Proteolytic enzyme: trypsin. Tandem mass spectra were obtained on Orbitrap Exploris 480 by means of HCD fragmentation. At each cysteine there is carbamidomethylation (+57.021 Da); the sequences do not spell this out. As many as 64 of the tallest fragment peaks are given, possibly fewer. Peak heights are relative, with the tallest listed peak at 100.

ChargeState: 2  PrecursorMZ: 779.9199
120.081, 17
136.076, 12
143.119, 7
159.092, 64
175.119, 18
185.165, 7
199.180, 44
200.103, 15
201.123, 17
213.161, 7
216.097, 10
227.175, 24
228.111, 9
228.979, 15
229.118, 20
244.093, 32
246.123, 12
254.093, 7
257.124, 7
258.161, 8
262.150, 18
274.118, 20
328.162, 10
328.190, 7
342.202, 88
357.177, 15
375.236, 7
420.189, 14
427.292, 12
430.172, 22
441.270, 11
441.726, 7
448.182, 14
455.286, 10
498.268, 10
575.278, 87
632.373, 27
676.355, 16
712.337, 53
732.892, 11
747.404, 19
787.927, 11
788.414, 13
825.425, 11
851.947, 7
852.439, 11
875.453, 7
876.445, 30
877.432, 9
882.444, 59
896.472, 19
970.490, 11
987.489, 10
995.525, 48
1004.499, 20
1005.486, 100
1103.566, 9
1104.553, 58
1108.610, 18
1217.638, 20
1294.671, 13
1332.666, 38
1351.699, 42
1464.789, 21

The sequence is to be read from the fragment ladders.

The precursor appears at m/z 779.9199 with charge 2+; its neutral mass is 1557.825 Da.

Starting from water plus a proton (19.018), the y series reads from the C-terminus:
y1 175.119: +156.101 = R
y3 375.236: +200.117 = a gap (could be L/I + S, or T + V, in either order)
y? 632.373: +257.137 = a gap (could be E + K, or R + T, in either order)
y? 747.404: +115.031 = maybe D
y? 876.445: +129.041 = E
y? 1005.486: +129.041 = E
y? 1104.553: +99.067 = V
y? 1217.638: +113.085 = L/I
y? 1332.666: +115.028 = D
Subtracting the last y ion from MH+: 226.17 = maybe L/I + L/I

b series | from N-terminus | start H+ (1.007):
b2 227.175: +226.168 = maybe L/I + L/I
b3 342.202: +115.027 = D
b4 455.286: +113.084 = L/I

Reading, N- to C-terminus: {226.168}DLVEE{115.031}{257.137}{200.117}R (unresolved stretches are given as masses). Leu and Ile weigh the same, so both are written L.

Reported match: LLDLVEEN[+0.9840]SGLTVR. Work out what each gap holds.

- LL: calculated 226.168, observed 226.168
- N[+0.9840]: calculated 115.027, observed 115.031
- SGL: calculated 257.138, observed 257.137
- TV: calculated 200.116, observed 200.117
The peptide's calculated mass is 1557.825 Da.

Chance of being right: 0.99
Fragment ions:
m/z 175.12: y1+
m/z 375.24: y3+
m/z 632.37: y6+
m/z 747.40: y7+
m/z 876.45: y8+
m/z 1005.49: y9+
m/z 1104.55: y10+
m/z 1217.64: y11+
m/z 1332.67: y12+
m/z 227.18: b2+
m/z 342.20: b3+
m/z 455.29: b4+
m/z 199.18: a2+
m/z 427.29: a4+
m/z 441.27: internal LDLV